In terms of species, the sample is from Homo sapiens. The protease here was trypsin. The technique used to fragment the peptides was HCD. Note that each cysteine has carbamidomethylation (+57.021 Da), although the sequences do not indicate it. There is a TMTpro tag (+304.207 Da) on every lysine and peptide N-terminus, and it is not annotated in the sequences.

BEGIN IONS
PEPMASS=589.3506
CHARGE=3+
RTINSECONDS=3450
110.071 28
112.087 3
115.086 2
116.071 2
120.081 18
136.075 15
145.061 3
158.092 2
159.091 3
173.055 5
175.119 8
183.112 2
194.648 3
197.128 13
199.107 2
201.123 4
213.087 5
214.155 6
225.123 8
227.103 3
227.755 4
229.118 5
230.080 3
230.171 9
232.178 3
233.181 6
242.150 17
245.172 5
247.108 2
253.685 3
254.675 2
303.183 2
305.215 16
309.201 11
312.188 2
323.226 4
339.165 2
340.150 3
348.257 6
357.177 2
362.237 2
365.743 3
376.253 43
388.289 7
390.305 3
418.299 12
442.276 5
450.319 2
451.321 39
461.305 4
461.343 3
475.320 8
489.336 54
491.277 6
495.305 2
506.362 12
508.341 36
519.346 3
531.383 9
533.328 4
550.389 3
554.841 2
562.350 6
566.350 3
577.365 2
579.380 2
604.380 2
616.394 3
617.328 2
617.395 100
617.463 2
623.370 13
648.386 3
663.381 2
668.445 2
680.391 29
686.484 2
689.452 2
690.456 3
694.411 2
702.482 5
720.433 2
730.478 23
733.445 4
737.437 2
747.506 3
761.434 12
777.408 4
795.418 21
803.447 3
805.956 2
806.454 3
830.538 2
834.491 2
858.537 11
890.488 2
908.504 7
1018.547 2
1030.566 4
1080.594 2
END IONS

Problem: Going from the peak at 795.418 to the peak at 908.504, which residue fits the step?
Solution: The difference is 113.086, which corresponds to leucine or isoleucine (L/I), residue mass 113.084.

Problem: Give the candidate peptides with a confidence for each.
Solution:
1) ALQLQLDGN[+0.9840]GK	confident

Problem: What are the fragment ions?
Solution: internal DG-CO 145.06, internal DG 173.06, internal LD-CO 201.12, internal LQ-CO 214.16, internal LD 229.12, internal LQ 242.15, y2++ 254.68, whole tag 305.22, y3++ 312.19, a1 348.26, internal QLD 357.18, b1 376.25, y1 451.32, a2 461.34, b2 489.34, y2 508.34, b3 617.40, y3 623.37, y4 680.39, a4 702.48, b4 730.48, y5-H2O 777.41, y5 795.42, a5 830.54, b5 858.54, y6-H2O 890.49, y6 908.50, y7-H2O 1018.55